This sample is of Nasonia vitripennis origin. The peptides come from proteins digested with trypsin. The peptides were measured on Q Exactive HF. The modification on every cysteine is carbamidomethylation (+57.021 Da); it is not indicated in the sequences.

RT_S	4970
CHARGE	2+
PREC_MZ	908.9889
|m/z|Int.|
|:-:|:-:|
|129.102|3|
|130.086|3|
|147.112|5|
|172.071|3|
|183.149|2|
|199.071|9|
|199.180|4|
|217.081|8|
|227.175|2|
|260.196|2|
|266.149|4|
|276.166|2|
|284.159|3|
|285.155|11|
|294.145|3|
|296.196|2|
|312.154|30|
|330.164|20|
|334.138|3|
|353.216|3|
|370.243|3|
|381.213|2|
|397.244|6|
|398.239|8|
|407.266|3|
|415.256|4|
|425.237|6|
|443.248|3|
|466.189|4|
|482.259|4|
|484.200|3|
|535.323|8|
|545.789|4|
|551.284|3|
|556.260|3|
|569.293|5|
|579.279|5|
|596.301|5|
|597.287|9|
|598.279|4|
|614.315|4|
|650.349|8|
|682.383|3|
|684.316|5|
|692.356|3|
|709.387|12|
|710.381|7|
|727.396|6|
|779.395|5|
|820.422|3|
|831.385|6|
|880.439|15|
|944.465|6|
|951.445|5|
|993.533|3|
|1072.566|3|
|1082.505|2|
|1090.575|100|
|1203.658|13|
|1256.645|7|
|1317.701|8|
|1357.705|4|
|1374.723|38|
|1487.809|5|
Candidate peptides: {"ESLIGNLPITEDQFIK": 0.99}
Mods: none; Precursor error: +0.8 ppm; Intensity explained: 79%; Order not fixed by the main ion series: E1-S2, P8-I9
Assignments: y1-H2O at 129.10, y1-NH3 at 130.09, y1 at 147.11, int. GN at 172.07, b2-H2O at 199.07, int. LI-CO at 199.18, b2 at 217.08, int. LI at 227.18, y2 at 260.20, int. IGN at 285.16, b3-H2O at 312.15, b3 at 330.16, int. LIGN at 398.24, y3 at 407.27, a4 at 415.26, b4-H2O at 425.24, b4 at 443.25, b5-H2O at 482.26, y4 at 535.32, y9^2 at 545.79, int. PITED at 556.26, b6-H2O at 596.30, b6-NH3 at 597.29, b6 at 614.32, y5 at 650.35, int. PITEDQ at 684.32, b7-H2O at 709.39, b7 at 727.40, y6 at 779.40, y7 at 880.44, y9-H2O at 1072.57, y9 at 1090.58, y10 at 1203.66, y11 at 1317.70, y12-NH3 at 1357.71, y12 at 1374.72, y13 at 1487.81